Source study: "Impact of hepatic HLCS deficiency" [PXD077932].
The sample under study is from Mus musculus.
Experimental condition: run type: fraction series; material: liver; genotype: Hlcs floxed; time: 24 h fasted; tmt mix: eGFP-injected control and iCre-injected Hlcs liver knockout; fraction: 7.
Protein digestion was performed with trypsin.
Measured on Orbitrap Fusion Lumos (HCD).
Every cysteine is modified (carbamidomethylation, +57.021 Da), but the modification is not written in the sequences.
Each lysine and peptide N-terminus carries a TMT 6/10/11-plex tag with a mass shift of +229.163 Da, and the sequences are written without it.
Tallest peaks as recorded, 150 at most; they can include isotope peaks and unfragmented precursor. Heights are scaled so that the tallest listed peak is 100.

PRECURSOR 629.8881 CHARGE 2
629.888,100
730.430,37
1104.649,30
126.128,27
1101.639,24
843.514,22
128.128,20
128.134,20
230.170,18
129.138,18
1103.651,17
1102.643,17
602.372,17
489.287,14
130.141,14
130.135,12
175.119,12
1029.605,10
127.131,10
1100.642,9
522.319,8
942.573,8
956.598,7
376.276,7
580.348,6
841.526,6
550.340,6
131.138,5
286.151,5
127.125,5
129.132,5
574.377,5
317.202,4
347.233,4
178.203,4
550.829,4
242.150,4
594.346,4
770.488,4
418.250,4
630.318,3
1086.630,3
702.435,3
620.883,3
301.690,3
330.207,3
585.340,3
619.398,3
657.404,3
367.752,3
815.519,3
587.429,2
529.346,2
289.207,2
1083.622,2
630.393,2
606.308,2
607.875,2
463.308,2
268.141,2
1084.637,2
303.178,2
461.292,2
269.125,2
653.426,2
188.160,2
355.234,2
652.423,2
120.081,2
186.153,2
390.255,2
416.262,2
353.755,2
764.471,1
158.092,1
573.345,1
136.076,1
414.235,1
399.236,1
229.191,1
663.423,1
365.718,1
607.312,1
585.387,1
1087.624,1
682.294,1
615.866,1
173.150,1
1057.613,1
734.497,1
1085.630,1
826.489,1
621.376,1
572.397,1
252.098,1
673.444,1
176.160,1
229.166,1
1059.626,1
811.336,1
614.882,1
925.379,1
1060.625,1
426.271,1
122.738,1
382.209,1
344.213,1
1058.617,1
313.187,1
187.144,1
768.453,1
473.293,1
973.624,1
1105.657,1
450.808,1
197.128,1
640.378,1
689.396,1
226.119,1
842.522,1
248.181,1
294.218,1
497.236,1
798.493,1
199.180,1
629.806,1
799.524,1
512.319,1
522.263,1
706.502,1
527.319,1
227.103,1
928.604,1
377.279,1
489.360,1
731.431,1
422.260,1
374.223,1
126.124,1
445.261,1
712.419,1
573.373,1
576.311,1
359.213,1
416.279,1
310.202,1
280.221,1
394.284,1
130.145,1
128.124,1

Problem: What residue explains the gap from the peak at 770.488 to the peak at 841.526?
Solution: The spacing comes out at 71.038. That corresponds to alanine (A), residue mass 71.037.

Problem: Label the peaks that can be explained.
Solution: y1 +R at 175.119, y2 +Q at 303.178, y3 +I at 416.262, y4 +L at 529.346, y5 +Q at 657.404, y6 +L at 770.488, y7 +A at 841.526, y8 +T at 942.573, b1 +S at 317.202, b2 +T at 418.250, b3 +A at 489.287, b4 +L at 602.372, b5 +Q at 730.430, b6 +L at 843.514, b7 +I at 956.598, y1-NH3 at 158.092, y2-NH3 at 286.151, y3-NH3 at 399.236, y4-NH3 at 512.319, y5-NH3 at 640.378, b5-H2O at 712.419, b6-NH3 at 826.489, a1 at 289.207, a2 at 390.255, a3 at 461.292, a4 at 574.377, a5 at 702.435, a6 at 815.519, a7 at 928.604, prec-H2O^2+ at 620.883, prec-NH3^2+ at 621.376, prec^2+ at 629.888, internal-ALQ at 313.187, internal-LQL at 355.234, internal-TALQ at 414.235, internal-ALQL at 426.271, cleaved tag at 230.170, reporter at 126.124, reporter at 126.128, reporter at 127.125, reporter at 127.131, reporter at 128.124, reporter at 128.128, reporter at 128.134, reporter at 129.132, reporter at 129.138, reporter at 130.135, reporter at 130.141, reporter at 130.145, reporter at 131.138, prec^2+ iso1 at 630.393, b5 iso1 at 731.431, y7 iso1 at 842.522

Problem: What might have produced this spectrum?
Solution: STALQLIQR
Conf.: high

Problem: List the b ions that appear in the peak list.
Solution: b1, b2, b3, b4, b5, b6 and b7.

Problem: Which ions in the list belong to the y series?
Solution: y1, y2, y3, y4, y5, y6, y7 and y8.

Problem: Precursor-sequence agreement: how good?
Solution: The m/z calculates to 629.8877, so the error is +0.7 ppm.